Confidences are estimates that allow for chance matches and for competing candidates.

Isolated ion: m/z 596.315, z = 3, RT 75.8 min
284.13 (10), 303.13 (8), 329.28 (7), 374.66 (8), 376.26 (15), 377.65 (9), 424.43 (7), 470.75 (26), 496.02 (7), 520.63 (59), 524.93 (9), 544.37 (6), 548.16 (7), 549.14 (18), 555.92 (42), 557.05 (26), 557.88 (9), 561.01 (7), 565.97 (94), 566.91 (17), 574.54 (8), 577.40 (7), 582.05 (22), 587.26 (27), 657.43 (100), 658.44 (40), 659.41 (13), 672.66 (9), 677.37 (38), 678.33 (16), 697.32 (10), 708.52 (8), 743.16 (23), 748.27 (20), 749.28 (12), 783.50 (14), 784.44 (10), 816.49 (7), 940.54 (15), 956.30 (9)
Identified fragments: 303.13 y2 | 549.14 y4 | 677.37 y5 | 748.27 y6 | 374.66 y6++ | 424.43 y7++ | 565.97 y10++ | 329.28 b1 | 544.37 b4 | 657.43 b5 | 940.54 b8 | 470.75 b8++ | 520.63 b9++ | 555.92 b10++ | 743.16 b13++ | 658.44 b5 isotope | 678.33 y5 isotope | 749.28 y6 isotope
Candidate: (tmt)-VTGGIPGEVAQDMQR - very high
Mods: a TMT 6/10/11-plex tag on the N-terminus | Calculated mass: 1785.9246 Da | Matched intensity: 68% | Bonds covered: 8 of 14 | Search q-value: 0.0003 | Protein: Arf-GAP with SH3 domain, ANK repeat and PH domain-containing protein 3 (ASAP3, Q8TDY4) | Species: Homo sapiens | Observed mass: 1785.923 Da

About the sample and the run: Taxon: Homo sapiens. Conditions of this sample: fraction: 18. enzyme=trypsin. Mass spectrometer Orbitrap Fusion Lumos, fragmentation CID. Expect fragment mass errors of up to 0.5 m/z.